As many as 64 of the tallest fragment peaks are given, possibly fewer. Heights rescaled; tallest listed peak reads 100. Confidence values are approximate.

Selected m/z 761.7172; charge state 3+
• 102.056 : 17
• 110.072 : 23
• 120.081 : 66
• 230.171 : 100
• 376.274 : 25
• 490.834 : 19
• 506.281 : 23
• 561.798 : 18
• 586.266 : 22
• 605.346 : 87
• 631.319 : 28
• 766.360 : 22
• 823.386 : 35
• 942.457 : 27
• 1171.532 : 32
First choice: (tmt)-FEMEGFNSLLGSHNDK(tmt)
How sure: probable, 90%
Mods: a TMT 6/10/11-plex tag on the N-terminus and a TMT 6/10/11-plex tag on K16 | Mass error: -4.8 ppm | Share of listed intensity explained: 79% | Cleavages seen: 6 of 15 | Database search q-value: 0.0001 | Neutral mass: 2282.130 Da | Order not shown by the fragments: F1-E2, M3-E4, F6-S8, L9-H13, N14-D15
Ion assignments:
376.27 y1
605.35 y3
506.28 b2
766.36 b4
823.39 b5
1171.53 b8
102.06 immonium E
110.07 immonium H
120.08 immonium F
230.17 cleaved tag

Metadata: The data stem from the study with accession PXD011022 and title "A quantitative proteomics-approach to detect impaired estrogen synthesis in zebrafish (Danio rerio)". Sample origin: Danio rerio. Conditions of this sample: material: testis; time: 21 days exposure. Digested with trypsin. Measurements were performed with Q Exactive as the instrument.